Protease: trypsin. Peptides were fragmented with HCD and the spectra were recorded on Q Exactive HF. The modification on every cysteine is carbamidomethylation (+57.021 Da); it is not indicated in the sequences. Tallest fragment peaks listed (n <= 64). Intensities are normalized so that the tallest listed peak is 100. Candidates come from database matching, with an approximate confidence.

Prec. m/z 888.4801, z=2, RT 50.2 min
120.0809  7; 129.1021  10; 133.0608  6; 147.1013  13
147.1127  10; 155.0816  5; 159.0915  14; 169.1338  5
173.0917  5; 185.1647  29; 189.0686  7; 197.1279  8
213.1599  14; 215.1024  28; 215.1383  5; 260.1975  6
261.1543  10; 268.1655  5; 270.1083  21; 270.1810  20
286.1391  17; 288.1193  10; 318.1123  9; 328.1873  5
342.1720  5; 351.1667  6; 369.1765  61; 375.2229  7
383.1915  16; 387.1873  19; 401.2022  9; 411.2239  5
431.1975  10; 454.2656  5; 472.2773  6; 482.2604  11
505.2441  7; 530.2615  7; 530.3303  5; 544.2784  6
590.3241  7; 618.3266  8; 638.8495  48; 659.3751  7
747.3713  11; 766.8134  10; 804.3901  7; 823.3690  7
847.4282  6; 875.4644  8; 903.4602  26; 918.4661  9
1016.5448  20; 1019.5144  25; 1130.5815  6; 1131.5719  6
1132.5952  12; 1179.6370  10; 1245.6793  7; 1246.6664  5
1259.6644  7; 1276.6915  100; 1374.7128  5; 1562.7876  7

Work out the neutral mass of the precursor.
M = (m/z − 1.00728) × 2 = 1774.946 Da.

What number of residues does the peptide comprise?
Its length is 16 residues.

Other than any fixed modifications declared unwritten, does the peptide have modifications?
Nope.

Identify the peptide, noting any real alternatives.
* VDATIPPFYIEGVINK (99%)

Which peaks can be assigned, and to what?
* 120.0809 = imm F
* 129.1021 = y1-H2O
* 147.1127 = y1
* 155.0816 = int. AT-H2O
* 173.0917 = int. AT
* 185.1647 = int. VI-CO
* 197.1279 = int. TI-H2O
* 213.1599 = int. VI
* 215.1024 = b2
* 215.1383 = int. TI
* 261.1543 = y2
* 270.1083 = int. DAT-H2O
* 270.1810 = int. GVI
* 286.1391 = b3
* 288.1193 = int. DAT
* 369.1765 = b4-H2O
* 387.1873 = b4
* 401.2022 = int. DATI
* 482.2604 = b5-H2O
* 505.2441 = int. PPFY
* 530.3303 = y5
* 590.3241 = y10(2+)
* 618.3266 = int. PPFYI
* 638.8495 = y11(2+)
* 659.3751 = y6
* 747.3713 = int. PPFYIE
* 1179.6370 = y10
* 1259.6644 = y11-NH3
* 1276.6915 = y11

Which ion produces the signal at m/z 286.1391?
m/z 286.1391 represents b3, namely the first 3 residues (VDA), charge 1+.

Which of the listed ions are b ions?
b2, b3 and b4.

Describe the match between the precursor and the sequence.
Theoretical m/z 888.4825; mass error -2.8 ppm.